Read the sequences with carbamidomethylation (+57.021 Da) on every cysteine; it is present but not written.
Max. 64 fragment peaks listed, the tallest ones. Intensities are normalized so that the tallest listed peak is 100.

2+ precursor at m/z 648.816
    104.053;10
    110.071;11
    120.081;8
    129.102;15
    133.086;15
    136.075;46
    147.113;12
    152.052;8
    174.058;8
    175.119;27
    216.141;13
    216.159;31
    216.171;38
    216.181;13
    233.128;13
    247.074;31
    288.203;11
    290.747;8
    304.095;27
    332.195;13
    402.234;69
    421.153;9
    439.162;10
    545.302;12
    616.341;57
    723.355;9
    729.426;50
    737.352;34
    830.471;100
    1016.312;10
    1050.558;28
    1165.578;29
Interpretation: MDGYTLAQEIR [secure, 99%]
Formula: C55H89N15O19S
Explained intensity: 55%
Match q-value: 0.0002
From protein: histidine kinase (NAMH_0362, B9L827)
Residues: 771-781
Order taken from the database: Q8-E9
Ions assigned: 830.471 -> y(7), 616.341 -> y(5), 729.426 -> y(6), 136.075 -> Imm-Y, 247.074 -> b(2), 1165.578 -> y(10), 1050.558 -> y(9), 175.119 -> y(1), 304.095 -> b(3), 545.302 -> y(4), 288.203 -> y(2), 104.053 -> Imm-M

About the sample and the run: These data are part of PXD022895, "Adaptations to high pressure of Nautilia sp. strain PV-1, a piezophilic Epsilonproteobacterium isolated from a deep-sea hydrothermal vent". Biological source: Nautilia sp. PV-1. The sample: strain: PV-1; material: cells; genome: NZ_CP026530. Protein digestion was performed with trypsin. Instrument for these spectra: Q Exactive HF.